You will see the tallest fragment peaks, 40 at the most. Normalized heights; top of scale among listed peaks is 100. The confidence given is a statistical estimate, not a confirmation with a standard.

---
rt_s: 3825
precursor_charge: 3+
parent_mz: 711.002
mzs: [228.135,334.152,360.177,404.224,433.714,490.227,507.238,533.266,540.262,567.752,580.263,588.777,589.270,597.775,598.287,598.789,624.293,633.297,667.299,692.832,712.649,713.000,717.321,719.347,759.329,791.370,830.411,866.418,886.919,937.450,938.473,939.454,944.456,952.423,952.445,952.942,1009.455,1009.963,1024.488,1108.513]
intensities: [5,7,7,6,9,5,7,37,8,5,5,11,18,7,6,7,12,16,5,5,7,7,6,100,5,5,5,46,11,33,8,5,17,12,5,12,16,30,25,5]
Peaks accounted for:
b2: 228.135
y5^2: 360.177
y3: 404.224
y6^2: 433.714
y4: 533.266
b10-H2O^2: 588.777
b10-NH3^2: 589.270
b10^2: 597.775
b11-H2O^2: 624.293
b11^2: 633.297
y5: 719.347
b13-NH3^2: 791.370
y6: 866.418
y14^2: 886.919
y7: 937.450
b8: 944.456
y15^2: 952.445
y16^2: 1009.455
y16^2 iso1: 1009.963
y8: 1024.488
Peptide: LNMDKVNEYSAFWEQTR
Estimated probability: 0.50
Alternative assignments: INMDKVNEYSAFWEQTR, probability 0.50
Neutral mass: 2129.984 Da

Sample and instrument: Sample species: Adineta vaga. Sample details: material: whole animal soluble protein extract. Protease: trypsin. The measurements were made on timsTOF Pro.